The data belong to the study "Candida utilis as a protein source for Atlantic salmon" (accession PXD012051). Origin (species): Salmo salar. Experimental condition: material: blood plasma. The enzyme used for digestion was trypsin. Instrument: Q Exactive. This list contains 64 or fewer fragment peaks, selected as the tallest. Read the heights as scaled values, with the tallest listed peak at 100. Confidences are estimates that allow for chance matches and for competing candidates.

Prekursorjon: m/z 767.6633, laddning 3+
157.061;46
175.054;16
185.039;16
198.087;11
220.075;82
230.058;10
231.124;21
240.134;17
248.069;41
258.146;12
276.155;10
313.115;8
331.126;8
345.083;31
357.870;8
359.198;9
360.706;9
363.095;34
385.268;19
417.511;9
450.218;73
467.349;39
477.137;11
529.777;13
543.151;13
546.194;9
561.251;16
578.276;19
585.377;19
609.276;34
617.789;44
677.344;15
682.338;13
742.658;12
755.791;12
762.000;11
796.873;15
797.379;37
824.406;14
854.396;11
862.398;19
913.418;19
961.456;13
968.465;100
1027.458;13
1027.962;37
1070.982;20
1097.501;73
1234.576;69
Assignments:
a2	220.075
b2-H2O	230.058
b2	248.069
y2-H2O	258.146
y2	276.155
internal-DNT-H2O	313.115
internal-DNT	331.126
b3-H2O	345.083
b3	363.095
y4	450.218
b4	477.137
y5-NH3	561.251
y5	578.276
y11-NH3(2+)	609.276
y11(2+)	617.789
y6	677.344
y14(2+)	796.873
y7	824.406
y15(2+)	862.398
y9	968.465
y18(2+)	1027.458
y19(2+)	1070.982
y10	1097.501
y11	1234.576
Candidate: C[+57.0215]SDNTMTEKHEGSFVQSSEK 99%
Modified residues: carbamidomethylation on C1
Molecular formula: C92H145N27O38S2
Calculated mass: 2299.9685 Da
Mass error: -0.2 ppm
Explained intensity: 64%
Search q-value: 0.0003
Protein: Complement component C6 (CO6, C0H9G0)
Species: Salmo salar
Neutral mass: 2299.968 Da